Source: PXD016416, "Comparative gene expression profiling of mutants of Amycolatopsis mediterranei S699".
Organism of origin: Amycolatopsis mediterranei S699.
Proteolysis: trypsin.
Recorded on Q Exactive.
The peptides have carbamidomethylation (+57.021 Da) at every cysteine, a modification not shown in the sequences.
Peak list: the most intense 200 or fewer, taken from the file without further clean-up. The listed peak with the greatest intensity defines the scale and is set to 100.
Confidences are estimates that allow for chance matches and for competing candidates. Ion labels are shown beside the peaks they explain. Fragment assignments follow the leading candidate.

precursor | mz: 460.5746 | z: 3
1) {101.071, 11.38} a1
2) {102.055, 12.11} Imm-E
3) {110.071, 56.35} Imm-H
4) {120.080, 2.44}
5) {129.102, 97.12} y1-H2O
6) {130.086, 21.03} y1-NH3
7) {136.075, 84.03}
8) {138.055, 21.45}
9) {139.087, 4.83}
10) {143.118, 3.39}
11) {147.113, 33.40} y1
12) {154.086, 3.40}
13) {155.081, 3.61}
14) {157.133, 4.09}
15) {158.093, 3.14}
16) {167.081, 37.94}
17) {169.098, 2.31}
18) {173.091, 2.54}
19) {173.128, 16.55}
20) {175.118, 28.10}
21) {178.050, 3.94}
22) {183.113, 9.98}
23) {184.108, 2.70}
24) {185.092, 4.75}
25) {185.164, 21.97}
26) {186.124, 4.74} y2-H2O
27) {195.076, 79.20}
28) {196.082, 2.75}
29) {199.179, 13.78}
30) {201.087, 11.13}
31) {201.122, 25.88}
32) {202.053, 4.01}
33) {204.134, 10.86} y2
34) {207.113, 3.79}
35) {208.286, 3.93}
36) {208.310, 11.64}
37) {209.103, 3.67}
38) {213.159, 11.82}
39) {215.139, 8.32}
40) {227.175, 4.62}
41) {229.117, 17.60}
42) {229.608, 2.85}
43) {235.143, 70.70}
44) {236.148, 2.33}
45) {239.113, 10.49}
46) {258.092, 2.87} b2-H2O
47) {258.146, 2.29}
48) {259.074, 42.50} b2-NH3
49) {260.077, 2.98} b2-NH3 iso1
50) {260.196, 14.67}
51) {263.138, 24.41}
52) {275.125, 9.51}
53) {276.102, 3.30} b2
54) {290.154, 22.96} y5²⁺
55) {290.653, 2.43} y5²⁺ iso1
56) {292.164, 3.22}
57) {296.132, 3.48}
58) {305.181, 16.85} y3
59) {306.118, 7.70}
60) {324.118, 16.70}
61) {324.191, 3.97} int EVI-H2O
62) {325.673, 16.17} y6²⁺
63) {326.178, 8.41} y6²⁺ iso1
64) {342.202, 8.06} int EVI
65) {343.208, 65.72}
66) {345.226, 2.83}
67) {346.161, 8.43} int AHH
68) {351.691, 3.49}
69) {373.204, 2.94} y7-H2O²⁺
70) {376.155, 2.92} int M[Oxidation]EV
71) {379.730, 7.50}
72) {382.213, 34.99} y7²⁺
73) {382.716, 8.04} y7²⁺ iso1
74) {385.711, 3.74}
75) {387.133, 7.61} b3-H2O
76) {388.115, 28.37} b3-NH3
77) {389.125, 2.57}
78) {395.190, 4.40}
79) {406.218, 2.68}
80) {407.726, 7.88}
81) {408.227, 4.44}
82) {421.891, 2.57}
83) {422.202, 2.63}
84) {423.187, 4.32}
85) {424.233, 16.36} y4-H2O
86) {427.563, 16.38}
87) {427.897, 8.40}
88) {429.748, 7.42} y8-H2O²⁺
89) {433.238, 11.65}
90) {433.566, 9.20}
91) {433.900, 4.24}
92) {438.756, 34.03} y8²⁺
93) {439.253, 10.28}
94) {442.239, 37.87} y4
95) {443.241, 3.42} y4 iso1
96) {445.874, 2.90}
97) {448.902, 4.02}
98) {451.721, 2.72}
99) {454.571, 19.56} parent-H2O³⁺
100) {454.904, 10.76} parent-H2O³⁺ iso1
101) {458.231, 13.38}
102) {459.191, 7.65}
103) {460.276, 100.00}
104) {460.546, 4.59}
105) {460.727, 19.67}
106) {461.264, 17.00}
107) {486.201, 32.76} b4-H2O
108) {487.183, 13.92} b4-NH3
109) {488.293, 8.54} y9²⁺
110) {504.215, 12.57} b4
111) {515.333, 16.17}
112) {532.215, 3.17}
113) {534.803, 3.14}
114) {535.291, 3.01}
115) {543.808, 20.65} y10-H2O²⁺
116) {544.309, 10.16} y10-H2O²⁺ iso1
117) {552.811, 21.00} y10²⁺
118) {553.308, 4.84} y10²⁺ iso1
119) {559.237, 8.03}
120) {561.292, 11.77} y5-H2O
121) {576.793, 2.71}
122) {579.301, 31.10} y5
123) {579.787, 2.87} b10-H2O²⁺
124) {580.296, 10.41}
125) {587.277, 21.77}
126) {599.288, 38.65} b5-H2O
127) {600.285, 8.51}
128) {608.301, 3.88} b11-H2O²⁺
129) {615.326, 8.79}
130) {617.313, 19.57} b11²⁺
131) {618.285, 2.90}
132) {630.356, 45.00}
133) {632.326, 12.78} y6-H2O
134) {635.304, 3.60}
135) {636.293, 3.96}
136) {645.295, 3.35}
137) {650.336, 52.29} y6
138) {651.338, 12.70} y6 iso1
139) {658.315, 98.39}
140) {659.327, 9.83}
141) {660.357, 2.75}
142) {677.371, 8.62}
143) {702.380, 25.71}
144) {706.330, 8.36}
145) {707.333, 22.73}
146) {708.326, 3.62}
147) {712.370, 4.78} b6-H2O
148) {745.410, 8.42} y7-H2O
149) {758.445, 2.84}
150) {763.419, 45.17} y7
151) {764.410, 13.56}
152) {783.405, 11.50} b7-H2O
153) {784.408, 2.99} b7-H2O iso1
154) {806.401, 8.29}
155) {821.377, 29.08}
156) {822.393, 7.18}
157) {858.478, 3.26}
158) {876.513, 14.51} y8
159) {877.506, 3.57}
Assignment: QM[Oxidation]EVILAHHTGK
Match confidence: almost certain, 99%
Modified residues: oxidation on M2
Molecular formula: C59H98N18O18S
Theoretical neutral mass: 1378.7027 Da
Explained intensity: 42%
Bonds covered: 10 of 11
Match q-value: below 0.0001
Source protein: ATP-dependent Clp protease proteolytic subunit (clpP, A0A9R0UC39)
Protein positions: 168-179
Neutral mass: 1378.702 Da
Order taken from the database: Q1-M2
Probably mixed in: VYAEDPAR, 2+, precursor 460.73. Ions: y1 = 175.118, b2 = 263.138, y3 = 343.208, y5 = 587.277, y6 = 658.315, y7 = 821.377